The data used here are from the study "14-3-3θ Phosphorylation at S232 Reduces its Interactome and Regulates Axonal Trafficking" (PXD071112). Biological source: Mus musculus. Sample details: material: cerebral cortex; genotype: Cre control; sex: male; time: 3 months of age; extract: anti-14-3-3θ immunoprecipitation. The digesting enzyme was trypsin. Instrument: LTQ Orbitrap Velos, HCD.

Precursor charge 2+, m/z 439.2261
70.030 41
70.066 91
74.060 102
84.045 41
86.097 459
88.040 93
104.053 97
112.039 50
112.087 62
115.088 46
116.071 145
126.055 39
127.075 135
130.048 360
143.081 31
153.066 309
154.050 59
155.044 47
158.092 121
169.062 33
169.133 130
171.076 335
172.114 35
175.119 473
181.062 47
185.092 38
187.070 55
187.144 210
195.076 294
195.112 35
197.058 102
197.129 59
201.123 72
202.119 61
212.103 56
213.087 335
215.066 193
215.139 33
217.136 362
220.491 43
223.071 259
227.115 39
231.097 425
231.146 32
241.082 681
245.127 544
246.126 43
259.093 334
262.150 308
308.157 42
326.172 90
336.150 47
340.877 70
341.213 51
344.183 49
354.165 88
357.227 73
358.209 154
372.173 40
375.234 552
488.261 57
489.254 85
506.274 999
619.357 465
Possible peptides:
1. (ac)-DTLMISR | strong
Modifications: acetylation on the N-terminus | Theoretical neutral mass: 876.4375 Da | Precursor error: +0.2 ppm | Cleavages seen: 5 of 6 | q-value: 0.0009 | Order not shown by the fragments: D1-T2
Peak assignments:
70.030 41 n/a
70.066 91 n/a
74.060 102 immonium T
84.045 41 n/a
86.097 459 immonium L/I
88.040 93 immonium D
104.053 97 immonium M
112.039 50 n/a
112.087 62 immonium R-NH3
115.088 46 n/a
116.071 145 n/a
126.055 39 n/a
127.075 135 n/a
130.048 360 a1+
143.081 31 n/a
153.066 309 n/a
154.050 59 n/a
155.044 47 n/a
158.092 121 y1-NH3+
169.062 33 n/a
169.133 130 n/a
171.076 335 n/a
172.114 35 n/a
175.119 473 y1+
181.062 47 n/a
185.092 38 n/a
187.070 55 n/a
187.144 210 internal TL-CO
195.076 294 n/a
195.112 35 n/a
197.058 102 n/a
197.129 59 internal TL-H2O
201.123 72 internal IS
202.119 61 n/a
212.103 56 n/a
213.087 335 n/a
215.066 193 n/a
215.139 33 internal TL
217.136 362 n/a
220.491 43 n/a
223.071 259 n/a
227.115 39 n/a
231.097 425 a2+
231.146 32 n/a
241.082 681 b2-H2O+
245.127 544 y2-NH3+
246.126 43 n/a
259.093 334 b2+
262.150 308 y2+
308.157 42 n/a
326.172 90 n/a
336.150 47 n/a
340.877 70 n/a
341.213 51 n/a
344.183 49 a3+
354.165 88 b3-H2O+
357.227 73 y3-H2O+
358.209 154 y3-NH3+
372.173 40 b3+
375.234 552 y3+
488.261 57 y4-H2O+
489.254 85 n/a
506.274 999 y4+
619.357 465 y5+